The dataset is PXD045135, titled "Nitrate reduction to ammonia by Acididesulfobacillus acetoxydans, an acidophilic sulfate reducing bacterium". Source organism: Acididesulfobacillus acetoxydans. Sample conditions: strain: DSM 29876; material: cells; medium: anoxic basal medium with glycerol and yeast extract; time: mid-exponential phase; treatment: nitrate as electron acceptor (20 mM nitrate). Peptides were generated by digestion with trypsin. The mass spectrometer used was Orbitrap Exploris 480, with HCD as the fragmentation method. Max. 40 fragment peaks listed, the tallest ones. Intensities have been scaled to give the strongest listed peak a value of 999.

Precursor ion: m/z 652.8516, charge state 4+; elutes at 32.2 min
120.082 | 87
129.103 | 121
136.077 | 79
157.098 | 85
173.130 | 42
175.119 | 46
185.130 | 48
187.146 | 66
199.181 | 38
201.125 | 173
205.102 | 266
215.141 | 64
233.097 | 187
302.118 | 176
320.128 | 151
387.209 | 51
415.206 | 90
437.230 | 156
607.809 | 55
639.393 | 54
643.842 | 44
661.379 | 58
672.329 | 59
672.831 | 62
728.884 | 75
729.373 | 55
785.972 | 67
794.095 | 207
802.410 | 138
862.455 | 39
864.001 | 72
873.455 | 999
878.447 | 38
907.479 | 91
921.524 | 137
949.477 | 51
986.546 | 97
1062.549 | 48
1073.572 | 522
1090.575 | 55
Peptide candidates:
#1 DIPDRVVPIFIENPQRDGPFGAR (confidence 0.90)
Formula: C117H182N34O34
Calculated mass: 2607.3558 Da
Matched intensity: 19%
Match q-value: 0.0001
Species: Acididesulfobacillus acetoxydans
Precursor neutral mass: 2607.377 Da
What each peak is: 120.082 F immonium | 175.119 y1 | 201.125 a2 | 607.809 y11^2+ | 672.329 y12^2+ | 672.831 y12^2+ isotope | 794.095 y21^3+ | 802.410 y14^2+ | 907.479 y16^2+
Further peaks fit a co-eluting peptide: TMSLPDELMIR, 2+, precursor 653.33. Ions: 233.097 b2 | 320.128 b3 | 661.379 y5 | 873.455 y7 | 986.546 y8 | 1073.572 y9